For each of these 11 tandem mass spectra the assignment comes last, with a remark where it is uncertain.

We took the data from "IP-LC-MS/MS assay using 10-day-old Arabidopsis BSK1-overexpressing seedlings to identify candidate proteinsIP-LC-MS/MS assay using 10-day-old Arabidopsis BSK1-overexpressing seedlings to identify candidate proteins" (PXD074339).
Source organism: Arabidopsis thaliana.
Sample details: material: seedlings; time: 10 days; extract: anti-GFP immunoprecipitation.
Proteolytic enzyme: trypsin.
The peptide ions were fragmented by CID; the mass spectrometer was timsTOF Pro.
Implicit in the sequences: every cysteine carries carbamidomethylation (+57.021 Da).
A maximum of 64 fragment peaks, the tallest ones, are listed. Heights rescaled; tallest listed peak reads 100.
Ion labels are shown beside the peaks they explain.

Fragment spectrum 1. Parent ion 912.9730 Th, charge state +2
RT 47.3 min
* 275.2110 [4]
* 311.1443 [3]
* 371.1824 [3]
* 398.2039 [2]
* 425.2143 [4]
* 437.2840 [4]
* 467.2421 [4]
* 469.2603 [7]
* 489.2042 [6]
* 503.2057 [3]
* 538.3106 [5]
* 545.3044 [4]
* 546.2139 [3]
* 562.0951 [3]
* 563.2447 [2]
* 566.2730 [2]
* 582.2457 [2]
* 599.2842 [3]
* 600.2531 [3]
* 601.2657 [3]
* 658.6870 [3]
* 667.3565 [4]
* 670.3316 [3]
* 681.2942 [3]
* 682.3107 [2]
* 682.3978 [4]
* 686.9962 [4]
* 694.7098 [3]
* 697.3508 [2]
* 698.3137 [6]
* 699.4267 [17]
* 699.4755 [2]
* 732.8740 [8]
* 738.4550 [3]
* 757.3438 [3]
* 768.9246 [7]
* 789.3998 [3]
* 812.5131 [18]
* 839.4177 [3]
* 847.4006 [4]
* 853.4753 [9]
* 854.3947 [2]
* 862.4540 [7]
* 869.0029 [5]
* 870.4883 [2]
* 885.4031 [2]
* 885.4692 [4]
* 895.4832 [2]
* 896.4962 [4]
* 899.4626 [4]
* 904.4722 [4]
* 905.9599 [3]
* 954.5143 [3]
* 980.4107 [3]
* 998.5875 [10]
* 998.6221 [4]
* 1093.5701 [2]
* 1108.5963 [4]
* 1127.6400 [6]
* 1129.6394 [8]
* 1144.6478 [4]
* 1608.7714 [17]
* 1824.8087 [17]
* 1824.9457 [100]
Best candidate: not identified

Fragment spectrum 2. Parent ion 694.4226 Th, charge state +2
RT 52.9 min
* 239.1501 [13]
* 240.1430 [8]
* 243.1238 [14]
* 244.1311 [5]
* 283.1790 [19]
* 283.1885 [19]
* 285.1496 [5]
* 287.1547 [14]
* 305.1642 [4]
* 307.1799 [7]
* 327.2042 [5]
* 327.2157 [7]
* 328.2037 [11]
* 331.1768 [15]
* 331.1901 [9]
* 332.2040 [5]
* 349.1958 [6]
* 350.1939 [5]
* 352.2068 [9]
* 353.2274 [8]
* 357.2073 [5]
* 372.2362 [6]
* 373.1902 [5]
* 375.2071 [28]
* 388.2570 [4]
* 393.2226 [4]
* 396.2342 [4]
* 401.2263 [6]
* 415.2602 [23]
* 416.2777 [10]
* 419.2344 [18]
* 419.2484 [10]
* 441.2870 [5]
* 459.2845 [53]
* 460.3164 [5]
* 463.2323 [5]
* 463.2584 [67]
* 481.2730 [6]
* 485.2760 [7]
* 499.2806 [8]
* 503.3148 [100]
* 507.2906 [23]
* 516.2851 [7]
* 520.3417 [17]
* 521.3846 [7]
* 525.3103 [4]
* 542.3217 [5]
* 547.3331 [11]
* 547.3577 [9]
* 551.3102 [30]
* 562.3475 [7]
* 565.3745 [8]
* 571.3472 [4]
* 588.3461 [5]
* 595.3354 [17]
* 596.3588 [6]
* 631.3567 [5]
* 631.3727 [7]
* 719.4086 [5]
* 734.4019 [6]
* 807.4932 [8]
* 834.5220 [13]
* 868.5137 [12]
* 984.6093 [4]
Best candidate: unidentified

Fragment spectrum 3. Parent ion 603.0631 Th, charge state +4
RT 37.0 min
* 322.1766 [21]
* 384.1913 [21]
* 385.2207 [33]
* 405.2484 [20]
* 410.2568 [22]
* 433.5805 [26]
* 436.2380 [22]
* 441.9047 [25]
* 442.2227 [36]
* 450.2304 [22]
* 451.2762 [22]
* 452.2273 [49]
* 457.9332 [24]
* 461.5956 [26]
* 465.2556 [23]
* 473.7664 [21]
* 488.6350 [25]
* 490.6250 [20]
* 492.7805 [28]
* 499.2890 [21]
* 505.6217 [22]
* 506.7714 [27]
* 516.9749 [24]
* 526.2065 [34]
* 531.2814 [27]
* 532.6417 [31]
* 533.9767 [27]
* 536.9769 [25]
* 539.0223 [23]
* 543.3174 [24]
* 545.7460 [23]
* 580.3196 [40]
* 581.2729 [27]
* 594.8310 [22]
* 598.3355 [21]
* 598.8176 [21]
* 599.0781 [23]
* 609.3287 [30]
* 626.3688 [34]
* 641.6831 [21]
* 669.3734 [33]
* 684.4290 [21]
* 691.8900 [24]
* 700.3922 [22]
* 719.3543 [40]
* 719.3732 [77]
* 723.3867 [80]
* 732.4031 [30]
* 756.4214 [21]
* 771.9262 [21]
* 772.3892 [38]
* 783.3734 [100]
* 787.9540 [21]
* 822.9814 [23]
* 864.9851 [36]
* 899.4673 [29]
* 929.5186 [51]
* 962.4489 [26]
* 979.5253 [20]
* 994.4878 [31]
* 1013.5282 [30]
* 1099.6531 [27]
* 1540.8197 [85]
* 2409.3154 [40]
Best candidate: none found

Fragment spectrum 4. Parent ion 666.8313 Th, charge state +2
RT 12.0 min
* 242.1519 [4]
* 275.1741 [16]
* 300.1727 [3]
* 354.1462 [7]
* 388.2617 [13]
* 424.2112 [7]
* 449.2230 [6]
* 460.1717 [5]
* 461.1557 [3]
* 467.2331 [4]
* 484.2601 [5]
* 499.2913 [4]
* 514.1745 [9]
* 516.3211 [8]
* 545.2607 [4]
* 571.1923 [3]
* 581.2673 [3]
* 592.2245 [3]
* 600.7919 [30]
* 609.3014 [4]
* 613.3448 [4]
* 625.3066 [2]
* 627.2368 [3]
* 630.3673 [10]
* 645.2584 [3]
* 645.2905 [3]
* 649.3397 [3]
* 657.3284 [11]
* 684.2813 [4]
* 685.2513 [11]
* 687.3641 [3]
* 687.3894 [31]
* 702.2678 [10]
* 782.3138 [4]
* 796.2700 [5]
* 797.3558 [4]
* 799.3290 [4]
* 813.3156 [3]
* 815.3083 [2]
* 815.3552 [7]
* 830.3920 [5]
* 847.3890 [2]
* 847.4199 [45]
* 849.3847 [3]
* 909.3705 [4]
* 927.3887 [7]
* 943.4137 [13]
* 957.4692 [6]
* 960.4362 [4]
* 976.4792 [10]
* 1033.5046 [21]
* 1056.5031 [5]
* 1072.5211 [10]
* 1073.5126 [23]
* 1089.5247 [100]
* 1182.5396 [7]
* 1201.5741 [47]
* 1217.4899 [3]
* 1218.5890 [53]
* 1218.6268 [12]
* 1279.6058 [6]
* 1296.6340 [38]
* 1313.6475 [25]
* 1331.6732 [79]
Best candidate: no peptide assigned

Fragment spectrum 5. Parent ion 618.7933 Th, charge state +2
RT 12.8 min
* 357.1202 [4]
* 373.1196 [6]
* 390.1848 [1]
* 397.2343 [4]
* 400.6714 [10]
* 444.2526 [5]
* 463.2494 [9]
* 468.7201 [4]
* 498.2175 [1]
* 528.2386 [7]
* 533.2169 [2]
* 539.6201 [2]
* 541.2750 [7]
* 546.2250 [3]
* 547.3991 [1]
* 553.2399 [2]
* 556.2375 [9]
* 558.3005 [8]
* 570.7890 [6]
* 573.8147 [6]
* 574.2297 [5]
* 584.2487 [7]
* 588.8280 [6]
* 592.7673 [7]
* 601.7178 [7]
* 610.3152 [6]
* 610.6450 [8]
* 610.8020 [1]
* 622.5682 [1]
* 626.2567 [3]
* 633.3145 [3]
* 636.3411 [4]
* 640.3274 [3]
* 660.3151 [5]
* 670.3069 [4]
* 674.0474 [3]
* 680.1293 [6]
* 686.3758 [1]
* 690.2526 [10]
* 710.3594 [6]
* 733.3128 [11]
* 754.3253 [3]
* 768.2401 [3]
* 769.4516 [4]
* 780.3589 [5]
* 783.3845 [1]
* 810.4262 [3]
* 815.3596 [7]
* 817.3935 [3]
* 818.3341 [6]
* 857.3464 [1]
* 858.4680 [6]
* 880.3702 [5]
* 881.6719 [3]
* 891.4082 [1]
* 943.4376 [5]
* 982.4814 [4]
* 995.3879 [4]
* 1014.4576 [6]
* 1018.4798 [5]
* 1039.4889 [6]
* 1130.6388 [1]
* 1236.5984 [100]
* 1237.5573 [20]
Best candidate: unknown

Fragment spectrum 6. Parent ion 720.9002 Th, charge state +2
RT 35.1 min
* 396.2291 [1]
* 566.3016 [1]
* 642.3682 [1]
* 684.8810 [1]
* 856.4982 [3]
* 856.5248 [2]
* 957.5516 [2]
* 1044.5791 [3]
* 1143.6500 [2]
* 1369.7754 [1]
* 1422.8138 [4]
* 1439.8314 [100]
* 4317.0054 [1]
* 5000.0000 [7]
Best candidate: no confident match

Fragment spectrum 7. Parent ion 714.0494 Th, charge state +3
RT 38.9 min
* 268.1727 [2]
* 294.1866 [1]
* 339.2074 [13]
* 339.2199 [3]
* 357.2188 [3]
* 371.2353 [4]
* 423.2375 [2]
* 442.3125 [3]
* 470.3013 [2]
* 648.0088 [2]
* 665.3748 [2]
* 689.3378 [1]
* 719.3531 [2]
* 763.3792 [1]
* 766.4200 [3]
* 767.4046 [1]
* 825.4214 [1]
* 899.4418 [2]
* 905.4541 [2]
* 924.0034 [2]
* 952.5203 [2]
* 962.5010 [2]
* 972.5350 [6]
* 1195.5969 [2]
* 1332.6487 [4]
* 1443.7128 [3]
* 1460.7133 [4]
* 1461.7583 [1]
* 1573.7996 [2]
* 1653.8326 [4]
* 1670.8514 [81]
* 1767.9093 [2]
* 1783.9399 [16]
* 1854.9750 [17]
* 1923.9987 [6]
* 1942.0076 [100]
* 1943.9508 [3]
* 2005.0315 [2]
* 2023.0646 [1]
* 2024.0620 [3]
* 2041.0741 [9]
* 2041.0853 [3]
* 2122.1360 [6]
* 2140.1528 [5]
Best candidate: unknown

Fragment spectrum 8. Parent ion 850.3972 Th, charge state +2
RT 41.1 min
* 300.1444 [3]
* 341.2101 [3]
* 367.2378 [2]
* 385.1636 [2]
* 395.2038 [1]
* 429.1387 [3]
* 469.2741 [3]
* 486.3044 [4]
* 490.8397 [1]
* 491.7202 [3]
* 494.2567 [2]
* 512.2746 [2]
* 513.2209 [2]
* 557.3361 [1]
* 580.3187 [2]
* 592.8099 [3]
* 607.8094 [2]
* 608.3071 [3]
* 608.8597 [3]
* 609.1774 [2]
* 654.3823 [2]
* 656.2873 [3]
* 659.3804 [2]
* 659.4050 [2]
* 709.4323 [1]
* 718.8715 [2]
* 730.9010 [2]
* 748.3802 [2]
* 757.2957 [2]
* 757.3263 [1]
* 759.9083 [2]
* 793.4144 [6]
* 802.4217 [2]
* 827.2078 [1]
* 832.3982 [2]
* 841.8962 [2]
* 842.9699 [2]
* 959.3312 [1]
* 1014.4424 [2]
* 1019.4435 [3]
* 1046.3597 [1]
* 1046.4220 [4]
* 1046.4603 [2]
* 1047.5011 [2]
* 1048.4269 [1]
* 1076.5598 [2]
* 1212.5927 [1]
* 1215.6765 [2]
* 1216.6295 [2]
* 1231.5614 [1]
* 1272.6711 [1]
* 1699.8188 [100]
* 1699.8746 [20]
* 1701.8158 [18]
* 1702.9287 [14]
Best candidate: unassigned

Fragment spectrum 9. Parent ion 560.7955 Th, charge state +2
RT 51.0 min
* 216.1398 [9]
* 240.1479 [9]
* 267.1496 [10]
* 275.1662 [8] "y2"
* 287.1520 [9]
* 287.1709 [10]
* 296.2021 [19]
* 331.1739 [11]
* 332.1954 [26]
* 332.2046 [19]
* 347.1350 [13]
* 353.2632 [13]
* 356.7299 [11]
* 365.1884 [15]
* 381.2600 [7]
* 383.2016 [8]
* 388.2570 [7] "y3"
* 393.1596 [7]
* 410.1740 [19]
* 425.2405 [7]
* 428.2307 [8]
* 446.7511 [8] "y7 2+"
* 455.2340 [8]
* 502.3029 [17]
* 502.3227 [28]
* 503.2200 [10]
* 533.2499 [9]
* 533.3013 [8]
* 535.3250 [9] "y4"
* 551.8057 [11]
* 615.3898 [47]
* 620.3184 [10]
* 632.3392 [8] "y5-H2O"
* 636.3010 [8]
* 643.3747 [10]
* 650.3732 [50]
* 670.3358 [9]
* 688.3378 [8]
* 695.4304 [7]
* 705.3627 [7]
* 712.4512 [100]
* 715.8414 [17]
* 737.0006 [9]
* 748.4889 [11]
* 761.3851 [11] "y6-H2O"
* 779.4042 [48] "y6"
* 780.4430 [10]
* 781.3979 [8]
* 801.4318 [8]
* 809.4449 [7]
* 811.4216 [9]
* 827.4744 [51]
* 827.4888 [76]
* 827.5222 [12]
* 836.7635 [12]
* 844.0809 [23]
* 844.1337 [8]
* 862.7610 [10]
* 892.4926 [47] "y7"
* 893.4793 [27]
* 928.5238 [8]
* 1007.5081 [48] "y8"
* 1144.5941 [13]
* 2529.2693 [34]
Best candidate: LDIEDFLQK, highly likely
Calculated monoisotopic mass: 1119.5812 Da
Precursor mass error: -4.2 ppm
Intensity explained: 17%
Bonds covered: 6 of 8

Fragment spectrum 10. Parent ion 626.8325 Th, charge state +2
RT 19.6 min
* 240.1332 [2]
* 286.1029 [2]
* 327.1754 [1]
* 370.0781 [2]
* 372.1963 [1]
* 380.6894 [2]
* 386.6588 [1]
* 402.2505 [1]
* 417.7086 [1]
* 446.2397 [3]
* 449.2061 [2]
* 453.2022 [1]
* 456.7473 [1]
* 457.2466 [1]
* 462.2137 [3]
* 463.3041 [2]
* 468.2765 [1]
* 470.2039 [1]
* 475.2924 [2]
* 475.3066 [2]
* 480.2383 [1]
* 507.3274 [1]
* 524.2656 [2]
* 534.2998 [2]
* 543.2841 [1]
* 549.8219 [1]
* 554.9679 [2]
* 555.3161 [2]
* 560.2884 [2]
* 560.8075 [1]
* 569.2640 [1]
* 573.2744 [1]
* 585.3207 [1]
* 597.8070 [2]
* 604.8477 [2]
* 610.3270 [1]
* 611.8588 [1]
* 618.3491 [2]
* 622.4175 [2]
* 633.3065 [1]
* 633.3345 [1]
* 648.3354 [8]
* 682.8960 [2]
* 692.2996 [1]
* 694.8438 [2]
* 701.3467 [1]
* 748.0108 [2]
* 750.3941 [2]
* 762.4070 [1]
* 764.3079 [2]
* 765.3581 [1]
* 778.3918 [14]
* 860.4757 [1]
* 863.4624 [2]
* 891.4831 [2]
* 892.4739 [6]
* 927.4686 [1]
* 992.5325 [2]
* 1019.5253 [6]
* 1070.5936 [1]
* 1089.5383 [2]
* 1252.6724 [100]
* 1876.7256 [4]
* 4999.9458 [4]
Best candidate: no confident match

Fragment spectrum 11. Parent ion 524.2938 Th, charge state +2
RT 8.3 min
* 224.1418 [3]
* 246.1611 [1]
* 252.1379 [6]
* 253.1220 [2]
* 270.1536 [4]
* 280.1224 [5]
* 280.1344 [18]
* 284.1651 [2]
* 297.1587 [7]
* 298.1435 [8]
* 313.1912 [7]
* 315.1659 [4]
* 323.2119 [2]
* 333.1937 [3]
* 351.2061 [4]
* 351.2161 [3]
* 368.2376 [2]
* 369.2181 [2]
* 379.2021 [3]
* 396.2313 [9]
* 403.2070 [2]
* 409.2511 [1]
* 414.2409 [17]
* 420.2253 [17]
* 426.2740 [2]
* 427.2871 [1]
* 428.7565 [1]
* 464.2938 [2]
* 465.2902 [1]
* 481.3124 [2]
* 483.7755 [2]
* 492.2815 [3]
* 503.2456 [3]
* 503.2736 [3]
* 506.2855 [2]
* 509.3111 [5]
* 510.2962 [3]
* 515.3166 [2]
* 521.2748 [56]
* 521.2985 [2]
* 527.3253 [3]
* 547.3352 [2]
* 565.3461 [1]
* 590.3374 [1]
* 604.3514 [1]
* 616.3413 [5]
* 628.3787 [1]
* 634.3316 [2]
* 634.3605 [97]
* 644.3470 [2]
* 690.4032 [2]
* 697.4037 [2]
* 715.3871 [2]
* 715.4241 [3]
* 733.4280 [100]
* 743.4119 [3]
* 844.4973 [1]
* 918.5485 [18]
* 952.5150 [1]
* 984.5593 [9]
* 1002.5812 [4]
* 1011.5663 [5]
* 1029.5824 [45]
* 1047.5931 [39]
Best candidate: no peptide assigned